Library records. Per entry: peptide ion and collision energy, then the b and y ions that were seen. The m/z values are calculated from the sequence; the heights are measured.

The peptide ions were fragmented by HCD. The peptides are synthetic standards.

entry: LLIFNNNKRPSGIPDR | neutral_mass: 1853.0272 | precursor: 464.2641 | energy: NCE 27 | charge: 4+
Ion m/z;rel_int;assignment
814.4368;1;y14 2+
757.8948;16;y13 2+
741.3890;2;y7
734.4252;1;b13 2+
684.3605;16;y12 2+
677.8831;1;b12 2+
644.3362;1;y6
627.3391;4;y11 2+
580.9883;29;y15 3+
570.3176;1;y10 2+
557.3042;1;y5
543.2936;100;y14 3+
513.2961;1;y9 2+
505.5989;29;y13 3+
456.5761;5;y12 3+
449.2487;2;y8 2+
418.5618;1;y11 3+
387.1987;3;y3
371.1981;1;y7 2+
340.2595;1;b3
290.1459;1;y2
227.1754;10;b2
194.1030;1;y3 2+
175.1190;6;y1

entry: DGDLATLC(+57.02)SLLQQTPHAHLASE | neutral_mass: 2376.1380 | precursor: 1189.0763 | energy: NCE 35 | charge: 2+
Ion m/z;rel_int;assignment
1531.7864;6;y14
1444.7543;4;y13
1331.6703;25;y12
1218.5862;12;y11
1131.5627;3;y21 2+
1090.5276;13;y10
962.4690;24;y9
933.3982;4;b9
861.4213;100;y8
846.3662;7;b8
764.3686;21;y7
686.3356;18;b7
627.3097;29;y6
573.2515;30;b6
472.2038;25;b5
401.1667;29;b4
288.0826;88;b3
235.0925;3;y2
173.0557;10;b2
148.0604;2;y1

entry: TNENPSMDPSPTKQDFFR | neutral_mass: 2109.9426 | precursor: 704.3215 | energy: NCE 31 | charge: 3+
Ion m/z;rel_int;assignment
1468.6890;1;y12
1337.6484;6;y11
1222.6215;46;y10
1125.5687;6;y9
1038.5367;18;y8
1005.4547;1;y17 2+
948.4332;12;y16 2+
941.4839;4;y7
883.9120;21;y15 2+
840.4363;5;y6
826.8905;100;y14 2+
778.3641;18;y13 2+
734.8481;7;y12 2+
712.3413;11;y5
669.3279;11;y11 2+
611.8144;68;y10 2+
584.2827;6;y4
563.2880;9;y9 2+
519.7720;33;y8 2+
471.2456;1;y7 2+
469.2558;15;y3
459.1834;8;b4
420.7218;1;y6 2+
345.1405;22;b3
322.1874;2;y2
216.0979;49;b2
175.1190;5;y1

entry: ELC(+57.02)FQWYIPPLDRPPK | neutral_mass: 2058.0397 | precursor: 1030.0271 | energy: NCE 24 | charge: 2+
Ion m/z;rel_int;assignment
1718.8359;1;b13
1509.8213;2;y12
1381.7627;7;y11
1195.6833;12;y10
1140.5183;22;b8
1032.6200;13;y9
1027.4342;17;b7
965.5059;2;y15 2+
919.5359;100;y8
908.9638;4;y14 2+
864.3709;6;b6
828.9485;1;y13 2+
822.4832;2;y7
755.4142;1;y12 2+
678.2916;6;b5
612.3464;3;y5
497.3195;8;y4
403.1646;2;b3
341.2183;4;y3

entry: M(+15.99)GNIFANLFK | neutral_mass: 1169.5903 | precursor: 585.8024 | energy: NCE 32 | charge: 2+
Ion m/z;rel_int;assignment
1023.5622;17;y9
966.5407;16;y8
877.4236;3;b8
852.4978;38;y7
764.3396;2;b7
739.4138;100;y6
650.2966;1;b6
592.3453;53;y5
579.2595;3;b5
521.3082;22;y4
432.1911;18;b4
426.7525;1;y7 2+
407.2653;15;y3
370.2105;3;y6 2+
319.1071;48;b3
294.1812;39;y2
205.0641;66;b2
147.1128;24;y1

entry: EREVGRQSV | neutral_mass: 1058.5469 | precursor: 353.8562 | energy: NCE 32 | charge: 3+
Ion m/z;rel_int;assignment
855.4431;2;b7
727.3846;4;b6
645.3679;3;y6
571.2834;18;b5
546.2994;66;y5
514.2620;10;b4
489.2780;8;y4
471.7412;36;b8 2+
428.2252;54;b7 2+
415.1936;73;b3
364.1959;100;b6 2+
286.1510;46;b2
286.1454;46;b5 2+
205.1183;11;y2
118.0863;34;y1

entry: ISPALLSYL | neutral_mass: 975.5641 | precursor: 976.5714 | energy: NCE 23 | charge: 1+
Ion m/z;rel_int;assignment
863.4873;4;y8
845.4767;71;b8
776.4553;100;y7
682.4134;49;b7
679.4025;1;y6
608.3654;11;y5
595.3813;97;b6
495.2813;7;y4
482.2973;82;b5
382.1973;3;y3
369.2133;18;b4
298.1761;1;b3
295.1652;3;y2

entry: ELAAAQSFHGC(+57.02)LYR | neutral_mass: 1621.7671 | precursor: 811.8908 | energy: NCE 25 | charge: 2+
Ion m/z;rel_int;assignment
1238.5735;83;y10
1167.5364;73;y9
1039.4778;100;y8
955.4632;18;b9
952.4458;25;y7
805.3774;69;y6
690.8275;96;y12 2+
668.3185;76;y5
655.3090;59;y11 2+
619.7904;25;y10 2+
456.2453;20;b5
385.2082;20;b4
314.1711;53;b3
243.1339;46;b2
175.1190;22;y1

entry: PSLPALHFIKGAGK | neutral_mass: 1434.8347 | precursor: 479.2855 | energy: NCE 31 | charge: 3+
Ion m/z;rel_int;assignment
1138.6731;6;y11
1041.6204;3;y10
970.5833;4;y9
863.4774;1;b8
857.4992;16;y8
720.4403;23;y7
716.4090;1;b7
669.8983;22;y13 2+
645.3719;1;b13 2+
626.3823;16;y12 2+
616.8611;1;b12 2+
579.3501;5;b6
573.3719;12;y6
569.8402;100;y11 2+
552.8318;1;b10 2+
521.3138;7;y10 2+
485.7953;7;y9 2+
466.2660;4;b5
460.2878;10;y5
432.2423;3;b8 2+
429.2532;14;y8 2+
360.7238;2;y7 2+
358.7081;9;b7 2+
332.1928;11;y4
298.1761;7;b3
275.1714;2;y3
204.1343;6;y2
185.0921;22;b2
147.1128;4;y1

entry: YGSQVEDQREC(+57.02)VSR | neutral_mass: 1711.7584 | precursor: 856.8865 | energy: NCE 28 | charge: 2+
Ion m/z;rel_int;assignment
1538.6541;8;b13
1451.6219;2;b12
1352.5536;1;b11
1192.5229;6;b10
1063.4803;2;b9
1049.4792;3;y8
934.4523;34;y7
779.3206;25;b7
775.3548;4;y13 2+
746.8441;8;y12 2+
703.3281;4;y11 2+
664.2937;3;b6
650.2927;7;y5
639.2988;2;y10 2+
589.7646;1;y9 2+
535.2511;7;b5
525.2433;14;y8 2+
521.2501;12;y4
467.7298;100;y7 2+
436.1827;6;b4
361.2194;1;y3
262.1510;5;y2
221.0921;2;b2
175.1190;13;y1

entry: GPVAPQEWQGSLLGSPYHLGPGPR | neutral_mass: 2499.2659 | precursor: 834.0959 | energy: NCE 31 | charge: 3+
Ion m/z;rel_int;assignment
1821.9395;2;y17
1635.8601;4;y16
1507.8016;13;y15
1450.7802;4;y14
1363.7480;6;y13
1250.6641;20;y12
1173.6031;3;y22 2+
1137.5800;53;y11
1124.0688;25;y21 2+
1088.5503;100;y20 2+
1080.5585;24;y10
1050.5004;2;b10
1040.0239;9;y19 2+
993.5265;46;y9
975.9947;15;y18 2+
911.4734;20;y17 2+
896.4737;6;y8
865.4203;4;b8
818.4337;8;y16 2+
754.4044;17;y15 2+
733.4104;16;y7
725.8937;3;y14 2+
682.3777;4;y13 2+
679.3409;5;b7
625.8356;11;y12 2+
596.3515;21;y6
569.2936;9;y11 2+
550.2984;3;b6
540.7829;7;y10 2+
497.2669;23;y9 2+
483.2674;42;y5
448.7405;1;y8 2+
426.2459;11;y4
422.2398;4;b5
367.2088;10;y7 2+
329.1932;1;y3
325.1870;50;b4
254.1499;76;b3
175.1190;2;y1
155.0815;52;b2

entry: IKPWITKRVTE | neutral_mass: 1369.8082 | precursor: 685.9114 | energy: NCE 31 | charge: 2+
Ion m/z;rel_int;assignment
1129.6365;27;y9
1032.5836;4;y8
846.5043;11;y7
733.4203;9;y6
632.3726;2;y5
629.3693;11;y10 2+
612.3848;1;b10 2+
565.3218;100;y9 2+
561.8610;1;b9 2+
525.3184;1;b4
516.7955;5;y8 2+
512.3267;1;b8 2+
504.2776;2;y4
423.7558;1;y7 2+
249.1081;1;y2
242.1863;5;b2
148.0604;1;y1

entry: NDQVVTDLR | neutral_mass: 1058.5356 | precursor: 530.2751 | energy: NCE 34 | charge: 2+
Ion m/z;rel_int;assignment
945.5000;3;y8
830.4730;16;y7
702.4145;45;y6
603.3461;74;y5
556.2725;1;b5
504.2776;30;y4
457.2041;7;b4
403.2299;7;y3
358.1357;42;b3
302.1767;1;y5 2+
288.2030;100;y2
252.6425;1;y4 2+
230.0771;20;b2
175.1190;11;y1

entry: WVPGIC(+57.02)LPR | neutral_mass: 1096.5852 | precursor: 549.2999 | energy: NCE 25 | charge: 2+
Ion m/z;rel_int;assignment
911.5131;1;y8
812.4447;43;y7
715.3920;3;y6
658.3705;1;y5
553.3133;1;b5
545.2864;2;y4
456.2602;1;y8 2+
406.7260;100;y7 2+
385.2558;1;y3
329.6889;1;y5 2+
286.1550;10;b2
272.1717;1;y2